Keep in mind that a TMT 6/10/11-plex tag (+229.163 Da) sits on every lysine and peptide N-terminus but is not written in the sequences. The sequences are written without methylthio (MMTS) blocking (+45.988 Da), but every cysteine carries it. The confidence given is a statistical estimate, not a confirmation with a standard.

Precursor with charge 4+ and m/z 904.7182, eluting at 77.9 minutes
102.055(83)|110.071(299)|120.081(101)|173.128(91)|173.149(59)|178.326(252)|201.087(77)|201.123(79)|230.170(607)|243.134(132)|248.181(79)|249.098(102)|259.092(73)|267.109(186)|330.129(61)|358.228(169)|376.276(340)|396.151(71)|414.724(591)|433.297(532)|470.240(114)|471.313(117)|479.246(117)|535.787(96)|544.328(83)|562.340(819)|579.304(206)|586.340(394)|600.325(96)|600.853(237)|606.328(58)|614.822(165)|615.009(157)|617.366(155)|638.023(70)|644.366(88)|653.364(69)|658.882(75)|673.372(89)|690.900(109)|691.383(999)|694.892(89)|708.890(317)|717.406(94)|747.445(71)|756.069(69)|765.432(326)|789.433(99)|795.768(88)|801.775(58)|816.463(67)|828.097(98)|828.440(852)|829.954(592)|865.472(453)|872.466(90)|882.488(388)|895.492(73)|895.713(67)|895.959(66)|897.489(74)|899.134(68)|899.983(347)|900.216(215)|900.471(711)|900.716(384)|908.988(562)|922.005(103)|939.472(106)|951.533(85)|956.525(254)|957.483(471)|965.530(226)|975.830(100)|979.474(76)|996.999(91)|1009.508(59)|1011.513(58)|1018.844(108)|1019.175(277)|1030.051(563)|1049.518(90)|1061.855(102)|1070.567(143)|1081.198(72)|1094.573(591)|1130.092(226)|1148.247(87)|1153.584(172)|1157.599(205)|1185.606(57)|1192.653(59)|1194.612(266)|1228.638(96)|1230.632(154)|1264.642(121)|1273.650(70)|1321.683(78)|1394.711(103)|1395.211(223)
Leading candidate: QIDQEKSELQ[+0.9840]ASLEEAEASLEHEEGK
ID confidence: 99%
Other possibilities: n/a
PTMs: deamidation on Q10; Elemental formula: C145[13C]12H254N35[15N]3O58; Calculated monoisotopic mass: 3614.8408 Da; Bonds covered: 23 of 25; Species: Mus musculus; Measured neutral mass: 3614.844 Da
Annotated peaks:
| m/z | ion |
|---|---|
| 102.06 | imm E |
| 110.07 | imm H |
| 173.13 | int SL-CO |
| 201.09 | int Q[+0.9840]A |
| 201.12 | int SL |
| 230.17 | tag ion |
| 243.13 | int EL |
| 249.10 | int EH-H2O |
| 259.09 | int EE |
| 267.11 | int EH |
| 330.13 | int EEA |
| 358.23 | b1 |
| 376.28 | y1 |
| 396.15 | int EHE |
| 414.72 | y5++ |
| 433.30 | y2 |
| 470.24 | y6-H2O++ |
| 471.31 | b2 |
| 479.25 | y6++ |
| 535.79 | y7++ |
| 544.33 | y3-H2O |
| 562.34 | y3 |
| 579.30 | y8++ |
| 586.34 | b3 |
| 600.85 | b6++ |
| 614.82 | y9++ |
| 644.37 | b7++ |
| 673.37 | y4-H2O |
| 691.38 | y4 |
| 708.89 | b8++ |
| 765.43 | b9++ |
| 828.44 | y5 |
| 829.95 | b10++ |
| 865.47 | b11++ |
| 899.98 | b12-H2O++ |
| 900.22 | p-H2O++++ |
| 900.47 | p-H2O++++ 13C |
| 900.72 | p-H2O++++ 13C2 |
| 908.99 | b12++ |
| 939.47 | y6-H2O |
| 956.53 | b13-H2O++ |
| 957.48 | y6 |
| 965.53 | b13++ |
| 975.83 | b22+++ |
| 979.47 | y16++ |
| 1018.84 | b23+++ |
| 1019.18 | b23+++ 13C |
| 1030.05 | b14++ |
| 1061.86 | b24+++ |
| 1070.57 | y7 |
| 1094.57 | b15++ |
| 1130.09 | b16++ |
| 1157.60 | y8 |
| 1185.61 | b17-H2O++ |
| 1194.61 | b17++ |
| 1228.64 | y9 |
| 1264.64 | b19-H2O++ |
| 1273.65 | b19++ |
| 1321.68 | b20-NH3++ |
| 1394.71 | b21++ |
| 1395.21 | b21++ 13C |

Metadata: The origin of the sample is Mus musculus. The sample: strain: C57BL/6J; material: quadriceps muscle; extract: TiO2 phosphopeptide enrichment (acetyl-lysine flow-through); sex: male; mixed groups: young, aged, aged + Corylin, pooled reference. Digestion: trypsin. Mass spectrometer used: Orbitrap Fusion Lumos.